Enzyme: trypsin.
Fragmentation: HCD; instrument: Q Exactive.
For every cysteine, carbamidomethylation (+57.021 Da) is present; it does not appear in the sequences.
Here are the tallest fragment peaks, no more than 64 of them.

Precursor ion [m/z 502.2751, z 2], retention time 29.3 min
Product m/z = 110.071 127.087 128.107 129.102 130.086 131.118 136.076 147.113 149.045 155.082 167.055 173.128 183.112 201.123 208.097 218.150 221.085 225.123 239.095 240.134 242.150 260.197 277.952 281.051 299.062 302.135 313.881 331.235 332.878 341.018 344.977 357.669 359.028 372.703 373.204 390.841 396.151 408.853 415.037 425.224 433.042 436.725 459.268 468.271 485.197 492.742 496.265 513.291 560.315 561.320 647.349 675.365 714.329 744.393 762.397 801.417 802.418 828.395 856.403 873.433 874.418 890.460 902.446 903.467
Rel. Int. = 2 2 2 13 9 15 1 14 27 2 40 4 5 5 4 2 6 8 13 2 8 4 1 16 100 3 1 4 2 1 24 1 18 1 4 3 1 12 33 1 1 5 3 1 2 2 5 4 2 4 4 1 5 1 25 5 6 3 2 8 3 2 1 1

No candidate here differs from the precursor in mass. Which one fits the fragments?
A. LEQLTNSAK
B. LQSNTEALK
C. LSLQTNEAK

Option B.

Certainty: 99%
Ions assigned: y_1 = 147.113, y_2 = 260.197, y_3 = 331.235, y_5 = 561.320, y_6 = 675.365, y_7 = 762.397, y_8 = 890.460, b_2 = 242.150, y_1-H2O = 129.102, y_1-NH3 = 130.086, y_7-H2O = 744.393, y_7-H2O++ = 372.703, y_8-NH3 = 873.433, y_8-H2O++ = 436.725, b_2-NH3 = 225.123